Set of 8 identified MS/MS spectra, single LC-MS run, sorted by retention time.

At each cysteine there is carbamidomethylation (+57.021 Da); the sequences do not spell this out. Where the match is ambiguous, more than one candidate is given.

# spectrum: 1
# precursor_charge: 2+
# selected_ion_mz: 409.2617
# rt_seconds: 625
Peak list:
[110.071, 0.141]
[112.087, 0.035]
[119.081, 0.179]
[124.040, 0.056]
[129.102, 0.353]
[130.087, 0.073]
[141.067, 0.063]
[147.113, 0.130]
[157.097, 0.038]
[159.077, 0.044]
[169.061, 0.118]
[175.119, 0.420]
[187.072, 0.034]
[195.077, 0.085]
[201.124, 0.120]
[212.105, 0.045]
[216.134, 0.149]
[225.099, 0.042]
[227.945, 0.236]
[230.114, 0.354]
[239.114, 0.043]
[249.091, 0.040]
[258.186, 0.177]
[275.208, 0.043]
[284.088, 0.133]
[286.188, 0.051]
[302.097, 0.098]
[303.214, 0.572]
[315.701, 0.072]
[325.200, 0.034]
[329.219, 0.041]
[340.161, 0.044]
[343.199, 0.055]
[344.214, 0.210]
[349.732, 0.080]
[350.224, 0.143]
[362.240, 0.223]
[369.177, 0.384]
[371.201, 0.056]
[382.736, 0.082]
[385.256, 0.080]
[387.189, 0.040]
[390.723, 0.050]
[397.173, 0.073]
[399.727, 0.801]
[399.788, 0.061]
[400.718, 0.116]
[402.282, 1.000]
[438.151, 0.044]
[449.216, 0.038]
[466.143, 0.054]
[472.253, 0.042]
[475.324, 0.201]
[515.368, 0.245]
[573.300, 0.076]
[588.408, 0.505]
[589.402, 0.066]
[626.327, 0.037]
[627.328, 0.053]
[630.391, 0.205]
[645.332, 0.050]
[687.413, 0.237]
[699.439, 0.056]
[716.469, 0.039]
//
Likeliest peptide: TQIISKK
Match probability: 0.99
Elemental formula: C36H68N10O11; Precursor error: +2.4 ppm; Matched intensity: 25%
Fragment ions: 129.102 (y1-H2O); 130.087 (y1-NH3); 147.113 (y1); 212.105 (b2-H2O); 230.114 (b2); 275.208 (y2); 329.219 (int ISK); 343.199 (b3); 349.732 (y6-H2O++); 350.224 (y6-NH3++); 362.240 (y3); 475.324 (y4); 588.408 (y5); 699.439 (y6-NH3); 716.469 (y6)
Probably mixed in: EGDLVKR [z=2] - 175.119 (y1); 187.072 (b2); 302.097 (b3); 303.214 (y2); 402.282 (y3); 515.368 (y4); 630.391 (y5); 687.413 (y6)

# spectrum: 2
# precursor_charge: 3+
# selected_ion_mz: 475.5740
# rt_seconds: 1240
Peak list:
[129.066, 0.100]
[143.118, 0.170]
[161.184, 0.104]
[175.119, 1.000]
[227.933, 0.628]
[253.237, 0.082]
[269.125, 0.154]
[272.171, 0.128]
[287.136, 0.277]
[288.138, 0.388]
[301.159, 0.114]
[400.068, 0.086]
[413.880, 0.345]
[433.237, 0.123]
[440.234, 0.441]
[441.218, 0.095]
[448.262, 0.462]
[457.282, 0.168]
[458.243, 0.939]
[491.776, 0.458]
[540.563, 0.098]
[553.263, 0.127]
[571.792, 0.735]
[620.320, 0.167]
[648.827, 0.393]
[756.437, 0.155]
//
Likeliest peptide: GAGPCSPGLERAPR
Match probability: 0.99
Elemental formula: C58H97N21O19S; Precursor error: +0.8 ppm; Matched intensity: 48%; Taxon: Mus musculus
Fragment ions: 129.066 (b2); 175.119 (y1); 272.171 (y2); 413.880 (y11+++); 448.262 (y8++); 491.776 (y9++); 571.792 (y10++); 620.320 (y11++); 648.827 (y12++)

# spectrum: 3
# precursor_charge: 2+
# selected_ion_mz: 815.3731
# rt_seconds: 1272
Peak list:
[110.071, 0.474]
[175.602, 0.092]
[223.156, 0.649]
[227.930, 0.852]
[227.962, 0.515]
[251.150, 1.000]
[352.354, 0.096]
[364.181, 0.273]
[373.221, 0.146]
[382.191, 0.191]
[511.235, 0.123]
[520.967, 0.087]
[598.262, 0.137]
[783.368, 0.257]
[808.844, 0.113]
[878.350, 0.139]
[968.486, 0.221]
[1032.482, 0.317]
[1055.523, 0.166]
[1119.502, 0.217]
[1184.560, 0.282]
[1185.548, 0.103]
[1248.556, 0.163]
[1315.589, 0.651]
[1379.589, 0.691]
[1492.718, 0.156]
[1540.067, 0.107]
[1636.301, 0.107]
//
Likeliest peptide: HLMESPANEM(ox)TPTR
Match probability: 0.90
Elemental formula: C66H108N20O24S2; Precursor error: +1.8 ppm; Matched intensity: 70%; Taxon: Mus musculus
Fragment ions: 110.071 (H immonium); 223.156 (a2); 251.150 (b2); 364.181 (b3-H2O); 373.221 (y3); 382.191 (b3); 511.235 (b4); 598.262 (b5); 783.368 (prec-CH4SO++); 968.486 (y9-CH4SO); 1032.482 (y9); 1119.502 (y10); 1184.560 (y11-CH4SO); 1248.556 (y11); 1315.589 (y12-CH4SO); 1379.589 (y12)

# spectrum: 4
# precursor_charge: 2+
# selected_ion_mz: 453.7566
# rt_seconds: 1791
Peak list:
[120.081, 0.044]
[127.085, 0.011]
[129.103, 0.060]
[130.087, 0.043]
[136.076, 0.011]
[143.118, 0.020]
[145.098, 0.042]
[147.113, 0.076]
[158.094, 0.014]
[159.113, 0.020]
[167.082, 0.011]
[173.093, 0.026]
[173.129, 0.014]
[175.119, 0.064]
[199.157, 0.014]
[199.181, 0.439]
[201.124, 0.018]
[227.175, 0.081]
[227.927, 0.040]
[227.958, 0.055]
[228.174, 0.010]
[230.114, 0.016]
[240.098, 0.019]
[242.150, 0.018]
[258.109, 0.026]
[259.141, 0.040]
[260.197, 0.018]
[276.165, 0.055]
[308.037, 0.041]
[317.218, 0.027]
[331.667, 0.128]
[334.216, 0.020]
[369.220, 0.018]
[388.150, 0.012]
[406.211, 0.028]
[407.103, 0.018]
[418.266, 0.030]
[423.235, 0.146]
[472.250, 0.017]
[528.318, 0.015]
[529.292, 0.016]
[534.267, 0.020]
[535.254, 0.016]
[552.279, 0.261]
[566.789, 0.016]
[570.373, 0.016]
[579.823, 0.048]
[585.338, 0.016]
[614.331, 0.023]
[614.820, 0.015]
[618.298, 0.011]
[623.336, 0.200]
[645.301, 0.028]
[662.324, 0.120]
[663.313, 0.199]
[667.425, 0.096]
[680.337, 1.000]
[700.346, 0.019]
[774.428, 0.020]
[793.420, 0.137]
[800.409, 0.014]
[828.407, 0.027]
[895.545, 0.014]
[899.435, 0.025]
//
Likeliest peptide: LIQEFTR
Match probability: 0.99
Elemental formula: C41H67N11O12; Precursor error: +1.7 ppm; Matched intensity: 69%; Taxon: Mus musculus
Fragment ions: 120.081 (F immonium); 158.094 (y1-NH3); 175.119 (y1); 199.181 (a2); 227.175 (b2); 230.114 (int QE-CO); 240.098 (int QE-H2O); 242.150 (int IQ); 258.109 (int QE); 259.141 (y2-NH3); 276.165 (y2); 331.667 (y5-H2O++); 406.211 (y3-NH3); 423.235 (y3); 534.267 (y4-H2O); 535.254 (y4-NH3); 552.279 (y4); 662.324 (y5-H2O); 663.313 (y5-NH3); 680.337 (y5); 793.420 (y6)

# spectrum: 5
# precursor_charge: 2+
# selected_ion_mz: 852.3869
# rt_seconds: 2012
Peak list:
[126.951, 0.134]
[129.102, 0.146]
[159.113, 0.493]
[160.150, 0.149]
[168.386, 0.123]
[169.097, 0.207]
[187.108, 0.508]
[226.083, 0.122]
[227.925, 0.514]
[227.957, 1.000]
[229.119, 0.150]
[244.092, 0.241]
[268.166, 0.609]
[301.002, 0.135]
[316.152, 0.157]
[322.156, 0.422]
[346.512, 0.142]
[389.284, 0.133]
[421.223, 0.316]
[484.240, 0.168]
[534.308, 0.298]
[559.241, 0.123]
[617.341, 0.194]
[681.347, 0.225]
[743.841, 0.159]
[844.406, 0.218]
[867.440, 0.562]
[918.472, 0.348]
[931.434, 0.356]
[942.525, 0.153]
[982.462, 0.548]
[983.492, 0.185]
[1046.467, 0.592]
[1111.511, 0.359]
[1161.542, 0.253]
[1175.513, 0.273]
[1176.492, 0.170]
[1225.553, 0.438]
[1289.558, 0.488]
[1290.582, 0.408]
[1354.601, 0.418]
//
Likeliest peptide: VSVENEDSYM(ox)LVM(ox)R
Match probability: 0.99
Elemental formula: C70H114N18O27S2; Precursor error: +2.9 ppm; Matched intensity: 59%; Taxon: Mus musculus
Fragment ions: 159.113 (a2); 169.097 (b2-H2O); 187.108 (b2); 268.166 (b3-H2O); 316.152 (int SVE); 322.156 (y2); 421.223 (y3); 534.308 (y4); 681.347 (y5); 844.406 (y6); 867.440 (y7-CH4SO); 931.434 (y7); 982.462 (y8-CH4SO); 1046.467 (y8); 1111.511 (y9-CH4SO); 1175.513 (y9); 1225.553 (y10-CH4SO); 1289.558 (y10); 1354.601 (y11-CH4SO)

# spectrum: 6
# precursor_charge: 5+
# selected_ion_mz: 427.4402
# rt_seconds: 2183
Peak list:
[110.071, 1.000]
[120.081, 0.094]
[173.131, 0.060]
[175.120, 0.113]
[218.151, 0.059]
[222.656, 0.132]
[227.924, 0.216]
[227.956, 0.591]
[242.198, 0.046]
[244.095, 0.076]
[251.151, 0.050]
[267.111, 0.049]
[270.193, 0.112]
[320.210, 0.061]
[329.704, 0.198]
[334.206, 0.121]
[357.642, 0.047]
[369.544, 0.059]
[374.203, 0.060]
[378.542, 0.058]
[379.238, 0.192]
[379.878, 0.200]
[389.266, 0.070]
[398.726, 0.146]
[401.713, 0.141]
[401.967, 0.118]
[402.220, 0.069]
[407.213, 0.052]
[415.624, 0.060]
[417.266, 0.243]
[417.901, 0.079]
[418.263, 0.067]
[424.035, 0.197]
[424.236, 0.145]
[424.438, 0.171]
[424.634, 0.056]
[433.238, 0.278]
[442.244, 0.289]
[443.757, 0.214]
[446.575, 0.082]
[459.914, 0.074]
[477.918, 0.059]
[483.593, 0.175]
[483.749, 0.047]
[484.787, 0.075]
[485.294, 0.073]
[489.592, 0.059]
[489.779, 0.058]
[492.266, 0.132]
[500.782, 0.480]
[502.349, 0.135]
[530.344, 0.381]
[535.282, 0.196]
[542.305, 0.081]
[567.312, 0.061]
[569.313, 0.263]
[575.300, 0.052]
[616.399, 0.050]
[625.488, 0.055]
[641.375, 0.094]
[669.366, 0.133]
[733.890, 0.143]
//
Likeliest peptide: RLFLHESIHNEVVDRLR
Match probability: 0.99
Elemental formula: C94H153N31O26; Precursor error: +2.0 ppm; Matched intensity: 73%; Taxon: Mus musculus
Fragment ions: 110.071 (H immonium); 120.081 (F immonium); 175.120 (y1); 222.656 (y3++); 242.198 (a2); 244.095 (int NE); 251.151 (int LH); 267.111 (int HE); 270.193 (b2); 329.704 (y5++); 334.206 (b5++); 378.542 (b9+++); 379.238 (y6++); 379.878 (y9+++); 389.266 (a3); 398.726 (b6++); 417.266 (b3); 424.035 (prec-NH3^5); 424.236 (prec-NH3^5 13C); 424.438 (prec-NH3^5 13C2); 433.238 (b7-H2O++); 442.244 (b7++); 443.757 (y7++); 446.575 (y11+++); 489.592 (y12+++); 489.779 (b8-H2O++); 492.266 (y8-NH3++); 500.782 (y8++); 502.349 (a4); 530.344 (b4); 535.282 (y13+++); 542.305 (y4-NH3); 567.312 (b9++); 569.313 (y9++); 641.375 (y5-NH3); 669.366 (y11++); 733.890 (y12++)

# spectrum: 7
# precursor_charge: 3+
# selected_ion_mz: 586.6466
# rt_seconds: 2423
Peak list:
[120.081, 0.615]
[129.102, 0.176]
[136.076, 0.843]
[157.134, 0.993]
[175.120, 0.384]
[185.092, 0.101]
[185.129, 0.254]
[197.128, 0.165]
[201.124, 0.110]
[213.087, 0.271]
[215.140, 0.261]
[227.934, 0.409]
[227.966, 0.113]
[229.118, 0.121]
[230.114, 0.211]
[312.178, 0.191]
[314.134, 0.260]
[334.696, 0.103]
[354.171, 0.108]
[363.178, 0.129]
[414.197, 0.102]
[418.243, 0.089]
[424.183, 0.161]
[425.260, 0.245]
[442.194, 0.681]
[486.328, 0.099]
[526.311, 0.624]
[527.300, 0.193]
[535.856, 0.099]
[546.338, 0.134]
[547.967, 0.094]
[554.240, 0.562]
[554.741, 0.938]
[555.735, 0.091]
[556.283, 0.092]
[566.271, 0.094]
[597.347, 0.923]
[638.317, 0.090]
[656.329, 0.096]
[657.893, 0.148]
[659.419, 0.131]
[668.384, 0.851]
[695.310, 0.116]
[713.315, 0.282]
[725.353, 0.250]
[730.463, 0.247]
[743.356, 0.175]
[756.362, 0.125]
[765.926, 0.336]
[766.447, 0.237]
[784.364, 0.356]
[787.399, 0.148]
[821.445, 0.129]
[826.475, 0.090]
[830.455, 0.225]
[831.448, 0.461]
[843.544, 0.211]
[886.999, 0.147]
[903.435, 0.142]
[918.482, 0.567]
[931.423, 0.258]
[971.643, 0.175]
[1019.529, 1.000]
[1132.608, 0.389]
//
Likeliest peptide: ALPDTQITSYAATLHR
Match probability: 0.99
Elemental formula: C77H124N22O25; Precursor error: +4.1 ppm; Matched intensity: 54%
Fragment ions: 136.076 (Y immonium); 157.134 (a2); 175.120 (y1); 185.092 (int PD-CO); 185.129 (b2); 197.128 (int IT-H2O); 213.087 (int PD); 215.140 (int IT); 230.114 (int TQ); 312.178 (y2); 314.134 (int PDT); 334.696 (y6++); 425.260 (y3); 442.194 (int PDTQ); 526.311 (y4); 597.347 (y5); 656.329 (int PDTQIT); 668.384 (y6); 787.399 (y14++); 831.448 (y7); 918.482 (y8); 1019.529 (y9); 1132.608 (y10)

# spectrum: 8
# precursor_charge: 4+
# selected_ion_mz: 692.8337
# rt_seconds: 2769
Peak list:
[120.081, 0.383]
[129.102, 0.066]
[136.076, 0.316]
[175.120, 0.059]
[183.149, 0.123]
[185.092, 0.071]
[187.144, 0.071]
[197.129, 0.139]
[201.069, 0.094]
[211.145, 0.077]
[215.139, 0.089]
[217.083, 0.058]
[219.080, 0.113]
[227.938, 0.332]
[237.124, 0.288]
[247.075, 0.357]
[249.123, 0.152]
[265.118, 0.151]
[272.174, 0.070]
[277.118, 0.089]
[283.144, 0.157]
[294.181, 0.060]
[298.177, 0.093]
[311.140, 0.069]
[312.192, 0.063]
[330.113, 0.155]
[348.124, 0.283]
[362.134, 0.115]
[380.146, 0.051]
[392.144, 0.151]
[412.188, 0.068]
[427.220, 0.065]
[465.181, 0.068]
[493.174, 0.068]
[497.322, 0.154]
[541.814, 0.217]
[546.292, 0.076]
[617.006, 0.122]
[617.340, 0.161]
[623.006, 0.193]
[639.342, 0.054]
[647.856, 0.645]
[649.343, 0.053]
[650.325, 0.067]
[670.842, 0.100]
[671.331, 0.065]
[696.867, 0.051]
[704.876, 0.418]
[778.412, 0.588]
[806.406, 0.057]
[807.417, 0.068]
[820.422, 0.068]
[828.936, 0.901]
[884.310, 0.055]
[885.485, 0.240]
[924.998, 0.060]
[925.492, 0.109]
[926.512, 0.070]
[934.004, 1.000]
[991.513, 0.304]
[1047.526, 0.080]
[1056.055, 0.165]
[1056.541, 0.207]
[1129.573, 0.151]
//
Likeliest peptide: MDTYFEDPLTFNPDRFGPGAPKPR
Match probability: 0.99
Elemental formula: C126H182N32O37S; Precursor error: -0.3 ppm; Matched intensity: 83%
Fragment ions: 120.081 (F immonium); 136.076 (Y immonium); 175.120 (y1); 183.149 (int PL-CO); 187.144 (int LT-CO); 197.129 (int LT-H2O); 211.145 (int PL); 215.139 (int LT); 217.083 (int DT); 219.080 (a2); 237.124 (int TY-CO); 247.075 (b2); 249.123 (int TF); 265.118 (int TY); 272.174 (y2); 277.118 (int FE); 283.144 (int YF-CO); 294.181 (int PLT-H2O); 311.140 (int YF); 312.192 (int PLT); 330.113 (b3-H2O); 348.124 (b3); 362.134 (int DTY-H2O); 380.146 (int DTY); 392.144 (int FED); 412.188 (int TYF); 427.220 (int DPLT); 493.174 (b4-H2O); 497.322 (y4); 541.814 (y10++); 623.006 (y17+++); 639.342 (y12-NH3++); 647.856 (y12++); 704.876 (y13++); 778.412 (y14++); 820.422 (y15-NH3++); 828.936 (y15++); 884.310 (b7-H2O); 885.485 (y16++); 924.998 (y17-H2O++); 925.492 (y17-NH3++); 926.512 (y9); 934.004 (y17++); 991.513 (y18++); 1047.526 (y19-NH3++); 1129.573 (y20++)

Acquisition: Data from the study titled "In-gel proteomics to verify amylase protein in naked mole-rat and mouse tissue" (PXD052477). Species in the dataset: Mus musculus and Heterocephalus glaber. Sample details: extract: in-gel tryptic digest. Proteolytic enzyme: trypsin. Acquisition details: instrument Orbitrap Exploris 480, fragmentation HCD.